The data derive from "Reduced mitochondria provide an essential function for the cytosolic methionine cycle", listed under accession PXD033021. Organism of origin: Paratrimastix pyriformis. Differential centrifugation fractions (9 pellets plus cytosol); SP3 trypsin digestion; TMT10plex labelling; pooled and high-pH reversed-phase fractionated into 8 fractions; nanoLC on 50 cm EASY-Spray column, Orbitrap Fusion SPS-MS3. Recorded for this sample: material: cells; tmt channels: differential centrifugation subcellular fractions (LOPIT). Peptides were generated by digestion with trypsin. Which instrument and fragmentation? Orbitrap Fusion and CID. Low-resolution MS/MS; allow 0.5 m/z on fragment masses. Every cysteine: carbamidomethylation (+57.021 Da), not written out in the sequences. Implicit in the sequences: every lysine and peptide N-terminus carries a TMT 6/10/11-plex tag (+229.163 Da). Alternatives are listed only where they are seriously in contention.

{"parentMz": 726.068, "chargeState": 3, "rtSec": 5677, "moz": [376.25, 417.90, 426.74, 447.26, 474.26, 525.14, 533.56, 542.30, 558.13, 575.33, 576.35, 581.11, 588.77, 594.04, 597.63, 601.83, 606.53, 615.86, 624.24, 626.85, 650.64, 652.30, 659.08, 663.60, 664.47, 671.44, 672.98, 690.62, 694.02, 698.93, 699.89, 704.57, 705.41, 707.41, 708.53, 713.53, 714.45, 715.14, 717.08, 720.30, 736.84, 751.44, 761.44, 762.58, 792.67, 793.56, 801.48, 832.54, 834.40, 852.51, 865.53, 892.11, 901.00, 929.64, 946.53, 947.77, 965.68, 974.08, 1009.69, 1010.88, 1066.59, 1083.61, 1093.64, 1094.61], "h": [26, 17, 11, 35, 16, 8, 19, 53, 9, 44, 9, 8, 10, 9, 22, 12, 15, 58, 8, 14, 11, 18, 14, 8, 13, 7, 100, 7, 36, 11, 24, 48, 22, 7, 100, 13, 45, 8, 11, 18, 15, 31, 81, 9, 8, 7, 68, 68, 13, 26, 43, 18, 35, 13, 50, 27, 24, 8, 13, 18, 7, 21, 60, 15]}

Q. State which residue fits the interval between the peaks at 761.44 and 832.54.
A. The interval measures 71.10 and matches alanine (A), residue mass 71.04.

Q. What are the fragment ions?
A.
376.25 y1
447.26 y2
575.33 y3
704.57 y4
761.44 y5
832.54 y6
946.53 y7
1083.61 y8
542.30 y8++
606.53 y9++
713.53 y11++
652.30 b4
751.44 b5
852.51 b6
965.68 b7
1093.64 b8
615.86 b9++
672.98 b10++
708.53 b11++
736.84 b12++
801.48 b13++
865.53 b14++
1066.59 y8-NH3
720.30 precursor-H2O+++
576.35 y3 13C
705.41 y4 13C
762.58 y5 13C
1094.61 b8 13C

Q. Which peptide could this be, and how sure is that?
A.
1. FGFAVTIQHNAGEQAK - 0.99

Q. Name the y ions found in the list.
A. y1, y2, y3, y4, y5, y6, y7, y8, y9 and y11.

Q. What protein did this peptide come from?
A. NAD(P) transhydrogenase, mitochondrial (PAPYR_8461, B0F474), residues 563 to 578.

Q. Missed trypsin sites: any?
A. No missed cleavages.

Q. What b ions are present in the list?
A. b4, b5, b6, b7, b8, b9, b10, b11, b12, b13 and b14.